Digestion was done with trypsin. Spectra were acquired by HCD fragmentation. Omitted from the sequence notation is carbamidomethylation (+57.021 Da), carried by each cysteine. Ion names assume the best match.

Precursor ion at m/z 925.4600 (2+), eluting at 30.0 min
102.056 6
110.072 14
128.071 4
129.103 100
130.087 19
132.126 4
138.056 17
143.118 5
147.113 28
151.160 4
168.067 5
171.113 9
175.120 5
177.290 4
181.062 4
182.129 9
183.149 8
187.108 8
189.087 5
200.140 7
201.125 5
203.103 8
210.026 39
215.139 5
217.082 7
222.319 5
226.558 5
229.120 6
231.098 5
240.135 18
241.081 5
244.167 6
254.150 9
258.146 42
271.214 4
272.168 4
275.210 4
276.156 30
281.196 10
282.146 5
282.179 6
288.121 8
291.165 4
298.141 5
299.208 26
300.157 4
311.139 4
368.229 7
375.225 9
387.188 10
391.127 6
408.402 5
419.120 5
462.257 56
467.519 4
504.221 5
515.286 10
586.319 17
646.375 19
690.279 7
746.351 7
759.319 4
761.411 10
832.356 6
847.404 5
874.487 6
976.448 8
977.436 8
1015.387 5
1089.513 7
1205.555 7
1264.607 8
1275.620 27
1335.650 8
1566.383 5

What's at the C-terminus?
Residue: lysine (K).

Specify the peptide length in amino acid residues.
It has 17 residues.

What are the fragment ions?
Imm-E 102.056, y1-18 129.103, y1-17 130.087, int. AV-28 143.118, y1 147.113, int. AV 171.113, b2-18 182.129, int. VS 187.108, int. SE-28 189.087, b2 200.140, int. IS 201.125, int. TE-28 203.103, int. SE 217.082, int. ID 229.120, int. TE 231.098, y2-18 258.146, a3 271.214, y2 276.156, b3-18 281.196, b3-17 282.179, int. SEA 288.121, b3 299.208, int. IDA 300.157, b4-18 368.229, y3 375.225, int. AVSE 387.188, int. CTE 391.127, y4 462.257, b5 515.286, b6 586.319, y6 646.375, b7 746.351, y7 761.411, b8 847.404, y8 874.487, b9 976.448, b10 1089.513, y11 1264.607, y12 1335.650

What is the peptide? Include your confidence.
- KAVSEACTEIDAISVEK (very high)